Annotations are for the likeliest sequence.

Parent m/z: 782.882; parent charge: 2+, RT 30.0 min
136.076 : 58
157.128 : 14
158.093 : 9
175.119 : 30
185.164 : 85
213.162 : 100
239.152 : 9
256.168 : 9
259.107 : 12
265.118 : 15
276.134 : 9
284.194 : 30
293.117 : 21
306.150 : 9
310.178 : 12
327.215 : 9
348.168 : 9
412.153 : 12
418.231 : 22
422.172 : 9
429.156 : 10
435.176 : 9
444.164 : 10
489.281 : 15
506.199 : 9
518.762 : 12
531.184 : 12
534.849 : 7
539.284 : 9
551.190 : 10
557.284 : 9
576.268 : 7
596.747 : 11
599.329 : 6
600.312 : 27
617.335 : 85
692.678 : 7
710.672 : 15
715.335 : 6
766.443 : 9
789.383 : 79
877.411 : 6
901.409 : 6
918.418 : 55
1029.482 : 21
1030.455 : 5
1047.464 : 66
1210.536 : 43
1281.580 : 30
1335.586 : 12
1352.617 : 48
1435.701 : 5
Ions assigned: 175.119 [y1 +R], 489.281 [y5], 617.335 [y6 +Q], 789.383 [y8 +GD], 918.418 [y9 +E], 1047.464 [y10 +E], 1210.536 [y11 +Y], 1281.580 [y12 +A], 1352.617 [y13 +A], 213.162 [b2 +VI], 284.194 [b3 +A], 158.093 [y1-NH3], 599.329 [y6-H2O], 600.312 [y6-NH3], 715.335 [y7-NH3], 901.409 [y9-NH3], 1030.455 [y10-NH3], 1335.586 [y13-NH3], 185.164 [a2], 136.076 [imm. Y]
Sequence: VIAAYEEGDQAAATR
Posterior probability: 99%
Molecular formula: C66H105N19O25
Calculated monoisotopic mass: 1563.7529 Da
Explained intensity: 70%
Taxon: Corynebacterium glutamicum
Precursor neutral mass: 1563.749 Da

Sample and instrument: The sample under study is from Corynebacterium glutamicum ATCC 13032. Recorded for this sample: strain: ATCC 13032; genotype: wild type; material: cells; medium: glucose minimal medium; time: late exponential phase; treatment: regular iron; dose: 36 µM iron. Peptides were generated by digestion with trypsin. Acquisition was done on TripleTOF 6600.